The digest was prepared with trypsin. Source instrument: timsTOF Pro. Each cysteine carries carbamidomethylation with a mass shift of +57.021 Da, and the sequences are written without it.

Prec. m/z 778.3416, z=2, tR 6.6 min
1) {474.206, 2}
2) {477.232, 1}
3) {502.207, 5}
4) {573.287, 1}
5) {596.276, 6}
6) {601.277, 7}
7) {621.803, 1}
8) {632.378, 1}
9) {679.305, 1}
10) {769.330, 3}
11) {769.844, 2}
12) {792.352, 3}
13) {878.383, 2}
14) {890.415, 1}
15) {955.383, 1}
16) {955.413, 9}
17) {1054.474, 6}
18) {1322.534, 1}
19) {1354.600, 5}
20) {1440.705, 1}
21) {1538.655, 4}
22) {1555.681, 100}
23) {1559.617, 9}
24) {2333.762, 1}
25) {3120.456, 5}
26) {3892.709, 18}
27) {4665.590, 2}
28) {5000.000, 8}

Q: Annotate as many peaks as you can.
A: {"1555.681": "precursor", "955.413": "y(9)", "601.277": "b(5)", "1054.474": "y(10)", "596.276": "y(11)^2+", "1354.600": "y(12)", "502.207": "b(4)", "792.352": "y(8)", "474.206": "b(8)-18^2+", "878.383": "b(7)", "477.232": "y(5)", "1322.534": "b(12)"}

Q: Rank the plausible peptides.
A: SNYHVYNSNGGESK (confidence 99%)

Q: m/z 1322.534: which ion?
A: m/z 1322.534 corresponds to b(12), i.e. the first 12 residues (SNYHVYNSNGGE), charge 1+.

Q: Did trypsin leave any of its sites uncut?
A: There are none.

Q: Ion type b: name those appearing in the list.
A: b4, b5, b7 and b12.